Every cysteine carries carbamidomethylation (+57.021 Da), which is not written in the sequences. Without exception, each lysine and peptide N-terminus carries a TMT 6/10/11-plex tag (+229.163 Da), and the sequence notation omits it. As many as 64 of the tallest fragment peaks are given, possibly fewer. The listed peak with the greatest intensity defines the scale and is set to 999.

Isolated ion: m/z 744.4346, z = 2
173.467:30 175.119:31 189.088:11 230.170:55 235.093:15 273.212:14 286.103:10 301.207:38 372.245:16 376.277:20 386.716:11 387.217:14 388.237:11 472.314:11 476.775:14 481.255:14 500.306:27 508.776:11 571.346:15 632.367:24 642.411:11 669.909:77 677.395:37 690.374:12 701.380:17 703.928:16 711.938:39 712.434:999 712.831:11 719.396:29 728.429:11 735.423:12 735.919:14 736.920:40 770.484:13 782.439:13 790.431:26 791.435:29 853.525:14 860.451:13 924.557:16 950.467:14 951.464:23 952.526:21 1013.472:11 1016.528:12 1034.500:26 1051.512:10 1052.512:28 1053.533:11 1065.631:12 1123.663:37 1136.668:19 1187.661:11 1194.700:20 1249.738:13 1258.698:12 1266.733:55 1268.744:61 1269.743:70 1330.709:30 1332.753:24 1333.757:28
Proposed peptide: AAQAM[Oxidation]QLGLALR
How sure: strong, 90%
Precursor error: +3.6 ppm
Bonds covered: 7 of 11
Precursor neutral mass: 1486.855 Da
Order not shown by the fragments: Q6-G8, L9-L11
Peak labels: 175.119 is y1 | 230.170 is whole tag | 273.212 is a1 | 301.207 is b1 | 372.245 is b2 | 472.314 is a3 | 500.306 is b3 | 571.346 is b4 | 712.434 is precursor-CH4SO²⁺ | 735.423 is precursor-H2O²⁺ | 735.919 is precursor-NH3²⁺ | 770.484 is y7 | 782.439 is b6-CH4SO | 853.525 is y8-CH4SO | 1016.528 is b8 | 1065.631 is b9-CH4SO | 1123.663 is y11-CH4SO | 1136.668 is b10-CH4SO | 1187.661 is y11

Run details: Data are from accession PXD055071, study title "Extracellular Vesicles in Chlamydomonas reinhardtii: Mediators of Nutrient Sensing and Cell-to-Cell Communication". Taxon: Chlamydomonas reinhardtii. Experimental condition: material: extracellular vesicles from culture medium. Proteins were digested with trypsin. The spectra come from Orbitrap Fusion, and fragmentation was by HCD.